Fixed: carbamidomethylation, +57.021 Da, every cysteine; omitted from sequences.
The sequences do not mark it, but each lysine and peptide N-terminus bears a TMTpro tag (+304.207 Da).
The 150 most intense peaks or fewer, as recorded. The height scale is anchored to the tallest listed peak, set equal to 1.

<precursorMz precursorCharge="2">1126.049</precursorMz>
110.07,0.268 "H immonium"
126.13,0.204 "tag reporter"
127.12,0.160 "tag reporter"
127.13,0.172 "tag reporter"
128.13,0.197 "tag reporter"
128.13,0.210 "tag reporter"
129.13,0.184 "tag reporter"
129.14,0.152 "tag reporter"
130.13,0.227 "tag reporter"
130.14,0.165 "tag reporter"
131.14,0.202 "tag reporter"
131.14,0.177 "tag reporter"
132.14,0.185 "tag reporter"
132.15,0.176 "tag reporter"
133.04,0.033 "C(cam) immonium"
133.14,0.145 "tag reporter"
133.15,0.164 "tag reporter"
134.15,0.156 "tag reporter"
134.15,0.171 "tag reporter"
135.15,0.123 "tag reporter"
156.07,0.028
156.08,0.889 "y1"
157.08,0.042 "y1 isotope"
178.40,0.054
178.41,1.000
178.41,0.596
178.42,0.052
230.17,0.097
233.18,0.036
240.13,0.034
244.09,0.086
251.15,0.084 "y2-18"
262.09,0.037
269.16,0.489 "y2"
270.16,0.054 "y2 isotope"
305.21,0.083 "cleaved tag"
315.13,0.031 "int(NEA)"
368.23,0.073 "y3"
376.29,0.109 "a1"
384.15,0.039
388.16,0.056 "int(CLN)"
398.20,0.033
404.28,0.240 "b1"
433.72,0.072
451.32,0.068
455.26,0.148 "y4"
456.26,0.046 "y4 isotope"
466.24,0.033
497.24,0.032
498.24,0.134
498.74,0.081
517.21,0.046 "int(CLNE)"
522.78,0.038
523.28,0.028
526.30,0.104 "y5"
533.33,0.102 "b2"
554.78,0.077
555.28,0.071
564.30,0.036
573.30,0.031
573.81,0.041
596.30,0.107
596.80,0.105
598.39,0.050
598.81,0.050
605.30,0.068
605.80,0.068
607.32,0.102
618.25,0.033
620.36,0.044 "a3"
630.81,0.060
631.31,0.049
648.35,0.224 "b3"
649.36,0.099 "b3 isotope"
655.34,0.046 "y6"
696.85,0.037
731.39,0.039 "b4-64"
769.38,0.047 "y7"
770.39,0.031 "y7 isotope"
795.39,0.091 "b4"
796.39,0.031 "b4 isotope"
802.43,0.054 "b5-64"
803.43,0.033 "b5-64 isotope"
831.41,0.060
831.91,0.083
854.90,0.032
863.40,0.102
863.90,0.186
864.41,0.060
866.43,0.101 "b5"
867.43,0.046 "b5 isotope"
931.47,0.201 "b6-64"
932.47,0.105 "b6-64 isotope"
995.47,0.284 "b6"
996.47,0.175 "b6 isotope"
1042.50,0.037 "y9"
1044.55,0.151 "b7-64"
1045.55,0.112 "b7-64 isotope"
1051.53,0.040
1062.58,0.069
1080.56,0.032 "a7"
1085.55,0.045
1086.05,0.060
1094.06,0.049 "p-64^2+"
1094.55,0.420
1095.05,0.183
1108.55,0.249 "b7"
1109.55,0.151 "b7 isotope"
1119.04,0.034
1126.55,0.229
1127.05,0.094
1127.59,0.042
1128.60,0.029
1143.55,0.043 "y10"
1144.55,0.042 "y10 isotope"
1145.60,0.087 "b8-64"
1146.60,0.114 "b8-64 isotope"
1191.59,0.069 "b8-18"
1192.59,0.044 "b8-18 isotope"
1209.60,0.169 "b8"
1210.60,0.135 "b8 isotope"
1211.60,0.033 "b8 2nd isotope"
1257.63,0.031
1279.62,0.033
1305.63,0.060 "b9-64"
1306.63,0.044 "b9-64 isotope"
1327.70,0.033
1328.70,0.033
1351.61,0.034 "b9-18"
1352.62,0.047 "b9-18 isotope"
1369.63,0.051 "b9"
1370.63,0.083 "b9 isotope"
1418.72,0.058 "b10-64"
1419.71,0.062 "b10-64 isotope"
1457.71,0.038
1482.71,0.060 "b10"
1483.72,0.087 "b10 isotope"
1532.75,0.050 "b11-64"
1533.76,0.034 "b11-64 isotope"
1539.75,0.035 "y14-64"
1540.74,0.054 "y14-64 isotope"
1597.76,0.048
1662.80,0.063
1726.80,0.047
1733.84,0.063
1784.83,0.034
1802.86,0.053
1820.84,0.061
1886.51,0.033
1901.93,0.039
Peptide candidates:
#1 VEDM(ox)AELTCLNEASVLH, 0.99
Explained intensity: 63%; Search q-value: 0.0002; Precursor neutral mass: 2250.083 Da; Order taken from the database: none

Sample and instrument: Sample origin: Homo sapiens. Conditions of this sample: strain: HCT116; material: cell lysate; extract: soluble fraction after 48-58 °C heat gradient; multiplexed treatments: water control, O-acetyl-ADP-ribose, ADP-ribose, nicotinamide, NAD, AMP (1 mM each). Digest: trypsin. The peptide ions were fragmented by HCD; the mass spectrometer was Orbitrap Fusion Lumos.